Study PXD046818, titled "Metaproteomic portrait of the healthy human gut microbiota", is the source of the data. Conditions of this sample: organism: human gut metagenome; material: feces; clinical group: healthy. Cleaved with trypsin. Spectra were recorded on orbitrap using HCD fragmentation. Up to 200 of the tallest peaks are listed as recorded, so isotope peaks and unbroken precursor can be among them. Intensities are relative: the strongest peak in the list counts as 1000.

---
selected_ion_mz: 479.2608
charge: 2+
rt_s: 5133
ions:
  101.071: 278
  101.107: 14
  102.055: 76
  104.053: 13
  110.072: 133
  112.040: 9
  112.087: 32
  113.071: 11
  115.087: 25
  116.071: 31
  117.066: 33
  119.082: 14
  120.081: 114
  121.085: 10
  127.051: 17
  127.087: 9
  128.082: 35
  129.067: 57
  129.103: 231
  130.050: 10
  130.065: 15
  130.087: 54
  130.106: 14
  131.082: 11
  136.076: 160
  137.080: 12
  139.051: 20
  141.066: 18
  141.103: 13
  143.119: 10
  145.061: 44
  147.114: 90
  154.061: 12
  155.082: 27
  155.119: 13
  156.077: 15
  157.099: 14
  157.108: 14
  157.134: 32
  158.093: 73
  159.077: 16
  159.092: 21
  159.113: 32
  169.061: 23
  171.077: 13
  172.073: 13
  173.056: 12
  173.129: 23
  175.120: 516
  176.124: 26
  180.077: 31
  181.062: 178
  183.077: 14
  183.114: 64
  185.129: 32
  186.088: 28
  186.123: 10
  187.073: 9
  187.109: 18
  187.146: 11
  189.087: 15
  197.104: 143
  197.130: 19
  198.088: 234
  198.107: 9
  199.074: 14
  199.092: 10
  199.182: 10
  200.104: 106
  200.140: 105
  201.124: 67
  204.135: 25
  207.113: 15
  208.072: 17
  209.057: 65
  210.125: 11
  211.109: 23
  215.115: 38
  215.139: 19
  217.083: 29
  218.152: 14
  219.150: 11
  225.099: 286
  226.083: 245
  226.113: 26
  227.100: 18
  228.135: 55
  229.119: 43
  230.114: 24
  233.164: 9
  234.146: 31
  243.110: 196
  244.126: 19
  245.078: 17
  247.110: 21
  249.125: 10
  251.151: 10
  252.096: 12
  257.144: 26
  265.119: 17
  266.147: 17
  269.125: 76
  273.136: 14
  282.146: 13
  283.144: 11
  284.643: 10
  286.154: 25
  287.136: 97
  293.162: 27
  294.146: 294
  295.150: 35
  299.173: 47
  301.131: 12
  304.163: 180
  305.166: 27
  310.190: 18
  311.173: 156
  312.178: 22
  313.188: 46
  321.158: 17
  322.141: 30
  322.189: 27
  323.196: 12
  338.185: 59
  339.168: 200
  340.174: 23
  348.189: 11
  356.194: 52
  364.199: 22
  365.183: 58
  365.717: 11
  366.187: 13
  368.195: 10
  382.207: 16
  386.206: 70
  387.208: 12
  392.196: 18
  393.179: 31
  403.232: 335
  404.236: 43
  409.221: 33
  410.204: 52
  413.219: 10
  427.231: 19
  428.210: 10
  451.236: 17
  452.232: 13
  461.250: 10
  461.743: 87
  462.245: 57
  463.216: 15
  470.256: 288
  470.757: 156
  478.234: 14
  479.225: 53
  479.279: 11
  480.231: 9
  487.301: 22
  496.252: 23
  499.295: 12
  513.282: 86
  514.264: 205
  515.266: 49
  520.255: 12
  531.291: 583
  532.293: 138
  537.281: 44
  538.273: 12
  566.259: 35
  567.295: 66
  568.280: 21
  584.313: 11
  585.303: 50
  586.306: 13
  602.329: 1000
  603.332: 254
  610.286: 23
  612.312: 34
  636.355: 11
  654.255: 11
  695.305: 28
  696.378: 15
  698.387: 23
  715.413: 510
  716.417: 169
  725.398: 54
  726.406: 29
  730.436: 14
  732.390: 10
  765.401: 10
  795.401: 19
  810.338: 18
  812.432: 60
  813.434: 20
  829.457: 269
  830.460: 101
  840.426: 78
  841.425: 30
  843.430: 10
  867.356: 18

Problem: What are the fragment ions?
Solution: 175.120 y1 +R | 304.163 y2 +E | 403.232 y3 +V | 531.291 y4 +Q | 266.147 y4(2+) | 602.329 y5 +A | 715.413 y6 +L | 829.457 y7 +N | 243.110 b2 +QN | 356.194 b3 +L | 427.231 b4 +A | 157.108 y1-H2O | 158.093 y1-NH3 | 286.154 y2-H2O | 287.136 y2-NH3 | 386.206 y3-NH3 | 513.282 y4-H2O | 514.264 y4-NH3 | 257.144 y4-H2O(2+) | 584.313 y5-H2O | 585.303 y5-NH3 | 698.387 y6-NH3 | 812.432 y7-NH3 | 225.099 b2-H2O | 226.083 b2-NH3 | 338.185 b3-H2O | 339.168 b3-NH3 | 409.221 b4-H2O | 410.204 b4-NH3 | 537.281 b5-H2O | 636.355 b6-H2O | 101.071 a1 | 215.115 a2 | 470.256 prec-H2O(2+) | 157.134 internal-LA-CO | 185.129 internal-LA | 200.104 internal-AQ | 200.140 internal-NL-CO | 201.124 internal-VE-CO | 211.109 internal-VE-H2O | 228.135 internal-NL | 229.119 internal-VE | 299.173 internal-NLA | 313.188 internal-LAQ | 102.055 imm E | 112.087 imm R-NH3 | 176.124 y1 M+1 | 305.166 y2 M+1 | 340.174 b3-NH3 M+1 | 387.208 y3-NH3 M+1 | 404.236 y3 M+1 | 470.757 prec-H2O(2+) M+1 | 515.266 y4-NH3 M+1 | 532.293 y4 M+1 | 586.306 y5-NH3 M+1 | 603.332 y5 M+1 | 716.417 y6 M+1 | 813.434 y7-NH3 M+1 | 830.460 y7 M+1

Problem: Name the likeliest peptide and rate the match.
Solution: QNLAQVER (very strong)

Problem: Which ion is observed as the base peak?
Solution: The signal at m/z 602.329 corresponds to y5, namely the last 5 residues (AQVER), charge 1+.

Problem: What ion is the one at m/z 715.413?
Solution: m/z 715.413 represents y6, namely the last 6 residues (LAQVER), charge 1+.

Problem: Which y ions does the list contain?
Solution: y1, y2, y3, y4, y5, y6 and y7.